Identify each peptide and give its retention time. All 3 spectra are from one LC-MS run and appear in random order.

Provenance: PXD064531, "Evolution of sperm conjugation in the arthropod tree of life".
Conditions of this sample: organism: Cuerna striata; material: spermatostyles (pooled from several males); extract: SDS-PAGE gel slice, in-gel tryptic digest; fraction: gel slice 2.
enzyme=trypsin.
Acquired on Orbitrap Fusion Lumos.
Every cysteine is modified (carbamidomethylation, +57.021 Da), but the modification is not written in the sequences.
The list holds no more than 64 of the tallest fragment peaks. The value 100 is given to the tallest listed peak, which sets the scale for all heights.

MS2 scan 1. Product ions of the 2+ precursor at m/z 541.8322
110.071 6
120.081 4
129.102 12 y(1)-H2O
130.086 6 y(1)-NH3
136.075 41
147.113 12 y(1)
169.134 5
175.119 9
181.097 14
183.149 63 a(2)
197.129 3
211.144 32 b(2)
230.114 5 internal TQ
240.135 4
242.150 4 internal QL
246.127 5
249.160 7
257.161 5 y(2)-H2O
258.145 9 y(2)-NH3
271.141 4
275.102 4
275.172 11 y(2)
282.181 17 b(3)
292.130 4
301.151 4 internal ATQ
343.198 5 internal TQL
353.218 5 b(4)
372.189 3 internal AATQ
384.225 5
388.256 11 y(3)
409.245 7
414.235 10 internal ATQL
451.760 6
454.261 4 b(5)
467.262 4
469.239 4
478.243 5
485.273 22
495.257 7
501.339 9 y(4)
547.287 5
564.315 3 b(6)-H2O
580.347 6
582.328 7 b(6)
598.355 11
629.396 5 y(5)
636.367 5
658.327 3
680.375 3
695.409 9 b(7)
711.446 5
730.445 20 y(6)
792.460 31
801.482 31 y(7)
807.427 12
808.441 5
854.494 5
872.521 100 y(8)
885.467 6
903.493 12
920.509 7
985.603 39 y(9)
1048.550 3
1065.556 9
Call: PLAATQLIQK
How sure: very strong
Could also be: none
Eluted at 61.2 min

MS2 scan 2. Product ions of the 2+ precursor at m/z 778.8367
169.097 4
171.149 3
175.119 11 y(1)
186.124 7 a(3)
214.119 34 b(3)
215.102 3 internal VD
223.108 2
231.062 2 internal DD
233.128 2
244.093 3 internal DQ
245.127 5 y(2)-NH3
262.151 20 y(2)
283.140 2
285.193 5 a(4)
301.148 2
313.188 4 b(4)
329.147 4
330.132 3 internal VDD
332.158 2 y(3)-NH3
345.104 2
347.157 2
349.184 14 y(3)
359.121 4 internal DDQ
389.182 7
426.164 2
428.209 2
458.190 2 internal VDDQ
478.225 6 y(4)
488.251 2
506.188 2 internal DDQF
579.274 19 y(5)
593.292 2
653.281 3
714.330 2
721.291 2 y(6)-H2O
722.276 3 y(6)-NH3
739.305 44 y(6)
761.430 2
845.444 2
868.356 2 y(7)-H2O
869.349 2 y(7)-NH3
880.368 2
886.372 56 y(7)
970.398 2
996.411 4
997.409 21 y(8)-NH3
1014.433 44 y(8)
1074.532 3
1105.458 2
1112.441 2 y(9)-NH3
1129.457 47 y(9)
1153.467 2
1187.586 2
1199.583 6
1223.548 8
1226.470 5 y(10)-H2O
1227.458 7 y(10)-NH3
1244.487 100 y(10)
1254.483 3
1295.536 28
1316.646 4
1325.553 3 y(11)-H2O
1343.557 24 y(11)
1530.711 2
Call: GGVVDDQFCTESSR
How sure: very strong
Could also be: none
Eluted at 53.9 min

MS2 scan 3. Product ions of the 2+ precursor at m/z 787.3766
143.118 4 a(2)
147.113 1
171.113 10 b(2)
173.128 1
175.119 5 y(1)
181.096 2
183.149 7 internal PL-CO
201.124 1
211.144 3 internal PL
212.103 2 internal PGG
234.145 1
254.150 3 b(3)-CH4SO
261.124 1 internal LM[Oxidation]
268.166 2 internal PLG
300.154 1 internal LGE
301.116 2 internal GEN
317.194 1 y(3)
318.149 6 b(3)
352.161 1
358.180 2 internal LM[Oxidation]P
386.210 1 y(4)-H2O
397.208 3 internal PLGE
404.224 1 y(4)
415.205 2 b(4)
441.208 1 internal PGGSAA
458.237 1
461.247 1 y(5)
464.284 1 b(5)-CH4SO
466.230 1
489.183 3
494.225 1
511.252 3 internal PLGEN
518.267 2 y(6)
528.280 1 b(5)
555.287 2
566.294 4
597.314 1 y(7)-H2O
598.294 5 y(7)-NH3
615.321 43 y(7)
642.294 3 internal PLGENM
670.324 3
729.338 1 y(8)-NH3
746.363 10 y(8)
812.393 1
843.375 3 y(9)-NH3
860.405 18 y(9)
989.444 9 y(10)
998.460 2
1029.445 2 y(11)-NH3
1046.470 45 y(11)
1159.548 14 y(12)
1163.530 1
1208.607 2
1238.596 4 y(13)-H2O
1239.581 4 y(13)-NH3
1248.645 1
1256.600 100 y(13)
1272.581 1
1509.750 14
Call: GLM[Oxidation]PLGENMPGGSAAR
How sure: very strong
Could also be: none
Eluted at 64.0 min